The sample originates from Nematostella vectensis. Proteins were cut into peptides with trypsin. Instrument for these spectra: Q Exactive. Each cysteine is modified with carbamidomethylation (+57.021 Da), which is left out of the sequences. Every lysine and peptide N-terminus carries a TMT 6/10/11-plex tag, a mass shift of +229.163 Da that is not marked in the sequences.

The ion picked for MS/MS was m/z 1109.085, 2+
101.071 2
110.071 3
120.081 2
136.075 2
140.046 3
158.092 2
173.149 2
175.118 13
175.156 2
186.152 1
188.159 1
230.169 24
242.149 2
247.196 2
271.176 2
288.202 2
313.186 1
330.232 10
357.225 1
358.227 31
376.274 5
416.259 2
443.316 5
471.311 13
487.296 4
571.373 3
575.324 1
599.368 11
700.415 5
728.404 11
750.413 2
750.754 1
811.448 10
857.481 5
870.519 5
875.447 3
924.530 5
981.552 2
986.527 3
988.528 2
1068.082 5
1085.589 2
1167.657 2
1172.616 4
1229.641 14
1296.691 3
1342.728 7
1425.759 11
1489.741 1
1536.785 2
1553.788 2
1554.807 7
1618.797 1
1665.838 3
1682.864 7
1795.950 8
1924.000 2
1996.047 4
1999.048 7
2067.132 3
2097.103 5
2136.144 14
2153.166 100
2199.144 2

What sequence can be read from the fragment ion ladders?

Precursor m/z 1109.085 at 2+ works out to 2216.155 Da neutral mass.

For the y series, read from the C-terminus and start from water plus a proton (19.018):
y1 175.118: +156.100 = R
y2 288.202: +113.084 = L/I
y3 416.259: +128.057 = Q
y4 487.296: +71.037 = A
y? 857.481: +370.185 = residues not identified by this step
y? 986.527: +129.046 = E
y? 1085.589: +99.062 = V
y? 1172.616: +87.027 = S
y? 1229.641: +57.025 = G
y? 1342.728: +113.087 = L/I
y? 1618.797: +276.069 = a gap that may be E + M(+15.99) (this step gives no order)
Last y ion to whole peptide (MH+): 598.37 = residues not identified by this step

b ladder as read from the N-terminus, with a proton (1.007) as the base:
b1 358.227: +357.220 = Q with the terminal +229.16
b2 471.311: +113.084 = L/I
b3 599.368: +128.057 = Q
b4 728.404: +129.036 = E
b5 875.447: +147.043 = M(+15.99)
b6 988.528: +113.081 = L/I
b? 1489.741: +501.213 = residues not identified by this step

b 1489.741 plus y 857.481 differs from the neutral mass plus two protons by 129.05 = E
b 1489.741 plus y 487.296 differs from the neutral mass plus two protons by 241.13 = a gap that may be L/I + Q (this step gives no order)

These steps get as far as QLQEM[+15.9949]LGSVEE<gap 241.13>AQLR, leaving the gaps open. Read L as L or I.

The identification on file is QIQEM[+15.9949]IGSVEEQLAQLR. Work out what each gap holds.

Gap 241.13 -> QL (241.143)
Total: 2216.167 Da calculated, 2216.155 Da from the precursor.

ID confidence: very strong, 99%
Identified fragments: y1+ (175.118), y2+ (288.202), y3+ (416.259), y4+ (487.296), y7+ (857.481), y8+ (986.527), y9+ (1085.589), y10+ (1172.616), y11+ (1229.641), y12+ (1342.728), y14+ (1618.797), b1+ (358.227), b2+ (471.311), b3+ (599.368), b4+ (728.404), b5+ (875.447), b6+ (988.528), b11+ (1489.741), y1-NH3+ (158.092), y2-NH3+ (271.176), y13-CH4SO+ (1425.759), y14-CH4SO+ (1554.807), y15-CH4SO+ (1682.864), y16-CH4SO+ (1795.950), b5-CH4SO+ (811.448), b6-CH4SO+ (924.530), b7-CH4SO+ (981.552), b9-CH4SO+ (1167.657), b10-CH4SO+ (1296.691), b12-CH4SO+ (1553.788), a1+ (330.232), a2+ (443.316), a3+ (571.373), a4+ (700.415), int. QLA (313.186), Imm-Q (101.071), intact tag (230.169)